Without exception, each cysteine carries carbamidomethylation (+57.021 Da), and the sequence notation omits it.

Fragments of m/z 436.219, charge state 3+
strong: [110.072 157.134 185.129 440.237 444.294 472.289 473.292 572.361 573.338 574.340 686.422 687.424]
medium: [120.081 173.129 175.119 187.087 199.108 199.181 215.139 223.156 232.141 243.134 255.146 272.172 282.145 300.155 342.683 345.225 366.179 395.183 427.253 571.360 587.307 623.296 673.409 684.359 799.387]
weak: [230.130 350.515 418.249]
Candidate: AWHIDPFGHAR
Probability: 0.99
Close rivals: -
Chemical formula: C61H83N19O14; Calculated monoisotopic mass: 1305.6367 Da; Matched intensity: 24%; Bonds covered: 7 of 10; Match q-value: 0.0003; Organism: Danio rerio; Peptide ends: one end was not made by the enzyme; Residues whose order the peaks leave open: A1-W2, G8-A10
Explained peaks: 440.237 [y4], 110.072 [imm H], 120.081 [imm F], 342.683 [y6++], 684.359 [y6], 587.307 [y5], 175.119 [y1], 366.179 [int HID], 623.296 [b5], 799.387 [y7], 395.183 [b3], 230.130 [a2], 350.515 [y9+++]

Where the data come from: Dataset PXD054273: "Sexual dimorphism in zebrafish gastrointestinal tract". The biological source of the sample is Danio rerio. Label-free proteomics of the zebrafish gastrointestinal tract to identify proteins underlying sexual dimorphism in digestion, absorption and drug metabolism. Recorded for this sample: material: gastrointestinal tract. enzyme=trypsin. The peptide ions were fragmented by HCD; the mass spectrometer was Q Exactive HF.